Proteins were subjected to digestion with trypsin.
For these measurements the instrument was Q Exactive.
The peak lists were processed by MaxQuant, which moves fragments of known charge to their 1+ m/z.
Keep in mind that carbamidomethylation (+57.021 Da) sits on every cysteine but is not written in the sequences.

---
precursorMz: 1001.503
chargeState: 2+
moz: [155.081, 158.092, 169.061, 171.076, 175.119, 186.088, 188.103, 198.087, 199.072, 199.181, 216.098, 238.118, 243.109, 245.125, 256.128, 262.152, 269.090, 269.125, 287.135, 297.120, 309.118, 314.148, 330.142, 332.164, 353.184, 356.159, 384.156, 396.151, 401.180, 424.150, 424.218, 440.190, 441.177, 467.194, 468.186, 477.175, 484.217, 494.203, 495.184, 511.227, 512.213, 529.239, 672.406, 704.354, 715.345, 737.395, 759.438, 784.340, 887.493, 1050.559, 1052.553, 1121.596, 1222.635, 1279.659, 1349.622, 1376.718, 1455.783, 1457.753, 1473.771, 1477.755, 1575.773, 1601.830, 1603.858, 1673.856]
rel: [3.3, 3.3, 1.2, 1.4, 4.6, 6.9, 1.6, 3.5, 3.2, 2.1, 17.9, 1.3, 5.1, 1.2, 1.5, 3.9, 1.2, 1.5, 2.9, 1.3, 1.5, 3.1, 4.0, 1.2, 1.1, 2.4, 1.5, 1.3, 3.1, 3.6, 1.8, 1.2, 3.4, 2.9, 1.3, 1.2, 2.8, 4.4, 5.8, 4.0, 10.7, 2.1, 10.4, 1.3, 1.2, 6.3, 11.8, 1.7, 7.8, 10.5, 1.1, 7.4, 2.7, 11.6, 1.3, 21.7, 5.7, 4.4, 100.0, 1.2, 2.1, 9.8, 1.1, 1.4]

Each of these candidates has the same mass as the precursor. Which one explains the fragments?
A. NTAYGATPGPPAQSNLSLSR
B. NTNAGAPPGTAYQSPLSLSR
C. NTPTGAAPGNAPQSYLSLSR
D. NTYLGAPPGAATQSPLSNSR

NTNAGAPPGTAYQSPLSLSR, option B.

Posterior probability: 99%
Peak assignments: 1473.771 [y14], 1376.718 [y13], 216.098 [b2], 759.438 [y7], 1279.659 [y12], 512.213 [b6-NH3], 1050.559 [y9], 672.406 [y6], 1601.830 [y16], 887.493 [y8], 1121.596 [y10], 186.088 [int(NA)], 737.395 [y14++], 243.109 [int(NAG)], 175.119 [y1], 511.227 [b6-H2O], 330.142 [b3], 262.152 [y2], 198.087 [b2-H2O], 441.177 [b5-NH3], 155.081 [int(PG)], 158.092 [y1-NH3], 199.072 [b2-NH3], 401.180 [b4], 314.148 [int(NAGA)], 287.135 [int(TNA)], 1222.635 [y11], 529.239 [b6], 424.218 [int(PPGTA)], 188.103 [a2], 256.128 [int(PGT)], 269.125 [int(TNA-H2O)], 384.156 [b4-NH3], 238.118 [int(PGT-H2O)], 440.190 [b5-H2O], 245.125 [y2-NH3], 353.184 [int(PPGT)]